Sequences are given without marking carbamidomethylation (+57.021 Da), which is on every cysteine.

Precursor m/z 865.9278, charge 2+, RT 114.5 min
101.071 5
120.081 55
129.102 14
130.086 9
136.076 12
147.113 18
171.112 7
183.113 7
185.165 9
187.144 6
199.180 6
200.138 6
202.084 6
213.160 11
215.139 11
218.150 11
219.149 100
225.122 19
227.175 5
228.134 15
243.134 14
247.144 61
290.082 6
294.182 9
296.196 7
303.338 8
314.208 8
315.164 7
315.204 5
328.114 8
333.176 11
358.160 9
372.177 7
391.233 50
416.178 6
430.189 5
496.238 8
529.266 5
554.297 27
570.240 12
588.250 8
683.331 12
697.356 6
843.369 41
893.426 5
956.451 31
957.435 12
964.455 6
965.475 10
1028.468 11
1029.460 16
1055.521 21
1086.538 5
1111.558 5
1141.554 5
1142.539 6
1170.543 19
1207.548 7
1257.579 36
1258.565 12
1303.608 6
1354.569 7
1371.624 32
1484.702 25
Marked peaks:
imm F: 120.081
y1-H2O: 129.102
y1-NH3: 130.086
imm Y: 136.076
y1: 147.113
internal-VL-CO: 185.165
internal-LN-CO: 200.138
internal-NS: 202.084
internal-VL: 213.160
a2: 219.149
internal-LN: 228.134
b2: 247.144
internal-CE: 290.082
y2: 294.182
internal-LNS: 315.164
y3: 391.233
internal-NSDV: 416.178
y4: 554.297
y6: 843.369
y7: 956.451
y8: 1055.521
y9: 1170.543
y10: 1257.579
y11: 1371.624
y12: 1484.702
Assignment: FVLNSDVICEYPFK
Posterior probability: 0.99
Formula: C81H119N17O23S
Theoretical neutral mass: 1729.8385 Da
Bond coverage: 11 of 13
Precursor neutral mass: 1729.841 Da
Peptide ends: one end was not made by the enzyme

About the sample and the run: The proteins were cleaved with trypsin. Fragmentation by HCD.